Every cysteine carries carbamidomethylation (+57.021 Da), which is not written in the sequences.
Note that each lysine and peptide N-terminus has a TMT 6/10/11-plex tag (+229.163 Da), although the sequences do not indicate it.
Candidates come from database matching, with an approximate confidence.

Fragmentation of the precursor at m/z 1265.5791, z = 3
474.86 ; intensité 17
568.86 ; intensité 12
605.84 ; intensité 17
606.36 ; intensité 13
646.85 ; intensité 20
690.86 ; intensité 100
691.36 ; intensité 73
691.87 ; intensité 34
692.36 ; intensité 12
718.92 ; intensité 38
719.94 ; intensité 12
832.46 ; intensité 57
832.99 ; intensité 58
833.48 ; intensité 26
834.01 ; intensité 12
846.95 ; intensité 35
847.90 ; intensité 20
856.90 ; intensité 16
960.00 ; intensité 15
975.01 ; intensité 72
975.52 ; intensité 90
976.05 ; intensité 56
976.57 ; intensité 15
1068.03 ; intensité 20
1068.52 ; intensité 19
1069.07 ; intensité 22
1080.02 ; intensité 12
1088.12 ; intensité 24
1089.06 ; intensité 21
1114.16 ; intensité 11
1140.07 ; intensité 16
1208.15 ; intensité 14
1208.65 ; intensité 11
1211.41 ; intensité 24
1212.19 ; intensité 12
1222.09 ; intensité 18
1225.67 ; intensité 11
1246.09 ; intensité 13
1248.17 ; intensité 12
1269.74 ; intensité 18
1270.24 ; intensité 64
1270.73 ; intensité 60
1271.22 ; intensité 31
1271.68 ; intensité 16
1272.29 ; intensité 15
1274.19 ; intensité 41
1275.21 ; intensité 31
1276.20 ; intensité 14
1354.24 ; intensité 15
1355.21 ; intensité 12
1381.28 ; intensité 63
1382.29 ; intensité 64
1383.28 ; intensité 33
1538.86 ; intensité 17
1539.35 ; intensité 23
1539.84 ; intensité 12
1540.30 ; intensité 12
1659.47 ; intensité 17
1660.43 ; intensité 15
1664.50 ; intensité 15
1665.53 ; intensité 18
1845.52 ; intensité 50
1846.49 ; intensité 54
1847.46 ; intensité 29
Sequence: GDP[Oxidation]GFP[Oxidation]GAQGEP[Oxidation]GSQGEP[Oxidation]GDP[Oxidation]GLP[Oxidation]GPPGLSIGDGDQR
Reliability: speculative, 30%
Measured neutral mass: 3793.715 Da
Peak identities: 474.86: y4, 646.85: y6, 718.92: b5, 719.94: b5 iso1, 846.95: y8, 847.90: y8 iso1, 960.00: y9 or b8, 975.52: y20^2, 1068.03: y22^2, 1088.12: b9, 1114.16: y11, 1211.41: y12, 1274.19: b11, 1275.21: b11 iso1, 1354.24: y28^2, 1381.28: y14, 1382.29: y14 iso1, 1538.86: y32^2, 1659.47: b15, 1664.50: y17, 1665.53: y17 iso1, 1845.52: b17, 1846.49: b17 iso1

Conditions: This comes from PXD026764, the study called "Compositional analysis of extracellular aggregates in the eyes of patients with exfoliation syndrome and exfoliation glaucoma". The biological material was derived from Homo sapiens. Sample details: material: lens capsule; fraction: 17% acetonitrile elution step. Digestion of the proteins employed trypsin. Setup: Orbitrap Fusion, CID. Fragment masses are of low resolution, good to about 0.5 m/z.